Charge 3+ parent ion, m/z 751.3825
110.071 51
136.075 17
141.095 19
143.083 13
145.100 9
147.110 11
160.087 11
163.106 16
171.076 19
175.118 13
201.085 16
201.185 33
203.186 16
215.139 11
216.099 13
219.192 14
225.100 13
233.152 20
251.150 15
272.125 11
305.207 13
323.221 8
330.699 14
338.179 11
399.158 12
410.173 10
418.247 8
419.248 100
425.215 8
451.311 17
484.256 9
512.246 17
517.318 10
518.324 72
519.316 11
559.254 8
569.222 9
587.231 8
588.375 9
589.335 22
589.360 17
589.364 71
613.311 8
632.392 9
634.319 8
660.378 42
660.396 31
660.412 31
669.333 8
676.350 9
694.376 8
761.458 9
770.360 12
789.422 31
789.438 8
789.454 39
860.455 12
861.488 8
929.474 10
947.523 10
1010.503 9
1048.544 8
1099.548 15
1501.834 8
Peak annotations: 233.152 (y2+), 929.474 (y9+), 419.248 (b1+), 518.324 (b2+), 589.360 (b3+), 660.396 (b4+), 789.438 (b5+), 947.523 (b7+), 1048.544 (b8+), 1010.503 (b18++), 215.139 (y2-H2O+), 1099.548 (y11-H2O+), 272.125 (int AAE), 425.215 (int SSHL), 110.071 (H immonium)
Match: [iTRAQ8plex]-NVAAEASTSTSSSHLSANTL, strong, 90%
Calculated monoisotopic mass: 2251.1235 Da
Precursor mass error: +1.0 ppm
Backbone bonds with an ion: 9 of 19
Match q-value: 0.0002
Precursor neutral mass: 2251.126 Da
Stretches of unproven order: A6-S7, S9-S11, S12-N18, T19-L20

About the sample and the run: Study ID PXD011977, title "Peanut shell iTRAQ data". Sample from Arachis hypogaea. Sample details: run type: fraction series; material: shell; extract: high-pH reversed-phase peptide fraction; itraq channels: mixed treatment conditions. Digestion protease: trypsin. The measurements were made on TripleTOF 5600.